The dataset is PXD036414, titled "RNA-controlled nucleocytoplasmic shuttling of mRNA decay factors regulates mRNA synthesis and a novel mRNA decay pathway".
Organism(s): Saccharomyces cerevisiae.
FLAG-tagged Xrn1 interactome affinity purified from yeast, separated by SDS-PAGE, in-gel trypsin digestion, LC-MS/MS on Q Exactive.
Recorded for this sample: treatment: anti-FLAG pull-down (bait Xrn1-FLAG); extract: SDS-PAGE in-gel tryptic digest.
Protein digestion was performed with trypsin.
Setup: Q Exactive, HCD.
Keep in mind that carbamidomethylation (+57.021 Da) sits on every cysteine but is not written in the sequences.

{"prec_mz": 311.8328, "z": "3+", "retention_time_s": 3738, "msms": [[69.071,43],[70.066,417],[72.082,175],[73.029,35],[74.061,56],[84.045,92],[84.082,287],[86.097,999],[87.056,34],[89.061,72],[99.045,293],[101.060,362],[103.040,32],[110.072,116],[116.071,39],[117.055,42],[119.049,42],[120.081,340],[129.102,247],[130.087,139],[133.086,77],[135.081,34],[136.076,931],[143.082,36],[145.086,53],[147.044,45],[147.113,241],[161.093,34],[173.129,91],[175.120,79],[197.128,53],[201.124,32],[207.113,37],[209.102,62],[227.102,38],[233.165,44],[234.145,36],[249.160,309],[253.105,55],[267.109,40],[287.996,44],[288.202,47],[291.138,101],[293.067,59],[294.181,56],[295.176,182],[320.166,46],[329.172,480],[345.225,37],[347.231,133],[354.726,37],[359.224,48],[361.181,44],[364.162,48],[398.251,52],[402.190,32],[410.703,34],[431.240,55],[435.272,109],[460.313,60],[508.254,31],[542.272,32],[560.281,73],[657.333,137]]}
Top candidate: LYPEHFK
P(correct): 99%
Molecular formula: C46H64N10O11; Precursor error: +1.0 ppm; Backbone bonds with an ion: 6 of 6; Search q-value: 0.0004; Neutral mass: 932.477 Da
What each peak is: immonium P at 70.066 | y(1)++ at 74.061 | immonium E-H2O at 84.045 | immonium K-NH3 at 84.082 | immonium L/I at 86.097 | immonium H at 110.072 | immonium F at 120.081 | y(1)-H2O at 129.102 | y(1)-NH3 at 130.087 | immonium Y at 136.076 | y(1) at 147.113 | internal PE at 227.102 | a(2) at 249.160 | internal EH at 267.109 | y(2) at 294.181 | y(5)-H2O++ at 320.166 | y(5)++ at 329.172 | internal PEH at 364.162 | y(6)-NH3++ at 402.190 | y(6)++ at 410.703 | y(3) at 431.240 | y(4)-H2O at 542.272 | y(4) at 560.281 | y(5) at 657.333